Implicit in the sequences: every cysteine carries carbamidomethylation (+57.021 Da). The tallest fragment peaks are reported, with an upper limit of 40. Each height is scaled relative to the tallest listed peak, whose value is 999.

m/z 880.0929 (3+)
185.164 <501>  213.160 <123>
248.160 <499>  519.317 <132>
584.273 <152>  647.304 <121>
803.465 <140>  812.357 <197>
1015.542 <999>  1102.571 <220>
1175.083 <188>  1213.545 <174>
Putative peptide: IVDDFRDKVCCQSPDNVASAITK, probability 90%
Formula: C110H180N32O39S2; Calculated monoisotopic mass: 2637.2527 Da; Precursor error: +1.6 ppm; Matched intensity: 87%; Bond coverage: 6 of 22; Source protein: Alcohol dehydrogenase (100122040, A0A7M7G6Z1); Protein positions: 210-232; Protein's organism: Nasonia vitripennis; Precursor neutral mass: 2637.257 Da; Order not shown by the fragments: I1-V2, D3-Q12, P14-D15, N16-A18, S19-I21, T22-K23
Ion assignments: 185.164: a2, 213.160: b2, 248.160: y2, 519.317: y5, 803.465: y8, 812.357: b13++, 1015.542: y10, 1102.571: y11, 1213.545: y21++

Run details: Species sampled: Nasonia vitripennis. The digesting enzyme was trypsin. Acquisition instrument: Q Exactive HF.